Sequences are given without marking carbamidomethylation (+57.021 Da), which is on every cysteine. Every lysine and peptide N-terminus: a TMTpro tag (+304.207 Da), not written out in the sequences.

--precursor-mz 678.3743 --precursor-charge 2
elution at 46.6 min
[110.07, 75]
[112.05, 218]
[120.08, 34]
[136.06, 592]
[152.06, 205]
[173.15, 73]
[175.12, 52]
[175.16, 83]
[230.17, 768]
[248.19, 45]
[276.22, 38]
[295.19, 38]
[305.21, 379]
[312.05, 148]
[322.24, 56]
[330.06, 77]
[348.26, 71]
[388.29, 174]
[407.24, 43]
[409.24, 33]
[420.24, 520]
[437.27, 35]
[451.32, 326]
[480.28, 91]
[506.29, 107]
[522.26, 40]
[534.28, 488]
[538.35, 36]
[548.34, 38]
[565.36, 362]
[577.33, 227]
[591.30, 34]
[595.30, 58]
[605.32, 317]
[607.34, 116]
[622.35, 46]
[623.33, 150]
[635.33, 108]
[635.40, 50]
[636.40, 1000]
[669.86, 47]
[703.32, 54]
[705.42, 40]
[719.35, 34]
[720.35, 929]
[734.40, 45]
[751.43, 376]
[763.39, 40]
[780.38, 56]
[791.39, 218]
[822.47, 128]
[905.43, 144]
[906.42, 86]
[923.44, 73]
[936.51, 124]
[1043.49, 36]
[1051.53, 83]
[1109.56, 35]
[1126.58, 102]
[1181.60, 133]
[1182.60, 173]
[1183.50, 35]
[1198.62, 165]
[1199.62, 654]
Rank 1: DNAN[Deamidated]ANK
Assignment confidence: 99%
PTMs: deamidation on N4 | Chemical formula: C44[13C]14H96N12[15N]4O20 | Calculated mass: 1354.7338 Da | From protein: Myosin-6 (MYH6, P13533) | Species: Homo sapiens | Observed mass: 1354.734 Da | Residues whose order the peaks leave open: none
Interpreted peaks:
* 305.21 = intact tag
* 420.24 = b1
* 451.32 = y1
* 506.29 = a2
* 534.28 = b2
* 548.34 = y2-NH3
* 565.36 = y2
* 577.33 = a3
* 605.32 = b3
* 636.40 = y3
* 669.86 = precursor-NH3++
* 703.32 = b4-NH3
* 720.35 = b4
* 734.40 = y4-NH3
* 751.43 = y4
* 763.39 = a5
* 791.39 = b5
* 822.47 = y5
* 905.43 = b6
* 936.51 = y6

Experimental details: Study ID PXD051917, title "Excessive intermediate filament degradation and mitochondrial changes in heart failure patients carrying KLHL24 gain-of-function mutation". Sample species: Homo sapiens. Digest: trypsin. The fragmentation method was HCD, and the measurements were made on Orbitrap Exploris 480.